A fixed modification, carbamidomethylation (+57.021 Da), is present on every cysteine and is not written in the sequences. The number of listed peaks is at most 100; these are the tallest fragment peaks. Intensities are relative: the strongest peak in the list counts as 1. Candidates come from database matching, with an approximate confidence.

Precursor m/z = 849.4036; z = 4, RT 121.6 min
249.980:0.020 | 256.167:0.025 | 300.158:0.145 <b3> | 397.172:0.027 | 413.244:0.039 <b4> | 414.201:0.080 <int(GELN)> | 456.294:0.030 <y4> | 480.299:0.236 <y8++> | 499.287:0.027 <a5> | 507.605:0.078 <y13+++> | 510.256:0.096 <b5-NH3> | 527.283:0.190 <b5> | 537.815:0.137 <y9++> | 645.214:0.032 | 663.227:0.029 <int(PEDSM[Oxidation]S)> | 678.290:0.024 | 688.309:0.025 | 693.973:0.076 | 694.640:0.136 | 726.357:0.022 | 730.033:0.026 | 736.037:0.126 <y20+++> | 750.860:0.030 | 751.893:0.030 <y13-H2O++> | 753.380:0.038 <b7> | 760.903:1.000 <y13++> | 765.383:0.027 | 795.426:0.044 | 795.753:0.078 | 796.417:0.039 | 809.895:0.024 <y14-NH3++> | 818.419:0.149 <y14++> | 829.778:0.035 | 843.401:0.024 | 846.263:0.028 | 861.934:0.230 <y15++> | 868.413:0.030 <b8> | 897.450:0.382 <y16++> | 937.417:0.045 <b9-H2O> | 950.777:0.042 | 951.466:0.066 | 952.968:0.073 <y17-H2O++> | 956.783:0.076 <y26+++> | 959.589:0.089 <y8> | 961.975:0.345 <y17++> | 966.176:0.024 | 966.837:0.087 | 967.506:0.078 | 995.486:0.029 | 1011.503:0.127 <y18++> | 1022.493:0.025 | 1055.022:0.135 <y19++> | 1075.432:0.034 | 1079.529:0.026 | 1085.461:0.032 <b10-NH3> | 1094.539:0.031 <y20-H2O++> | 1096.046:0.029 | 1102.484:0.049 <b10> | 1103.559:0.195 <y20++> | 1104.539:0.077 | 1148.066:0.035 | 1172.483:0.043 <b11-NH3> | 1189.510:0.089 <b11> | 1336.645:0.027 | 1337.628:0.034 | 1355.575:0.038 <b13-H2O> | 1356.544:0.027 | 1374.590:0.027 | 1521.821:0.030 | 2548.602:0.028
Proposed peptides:
1. IGELNPEDSM[Oxidation]SPSVEASDPYADDPIRHPALR (0.99)
Modifications: oxidation on M10
Elemental formula: C144H224N40O53S
Bond coverage: 17 of 30
Protein: Sulfite oxidase, mitochondrial (Suox, Q8R086)
Location: 158-188
Organism: Mus musculus
Observed mass: 3393.585 Da
Residues the ladder does not order: I1-E3, P6-E7, S9-M10, P19-D22, P24-H27, P28-R31

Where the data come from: Species sampled: Mus musculus. Experimental condition: material: primary hepatocytes; genotype: liver-specific Cluh knockout. Protease used: trypsin. The instrument was Q Exactive, and the fragmentation method was HCD.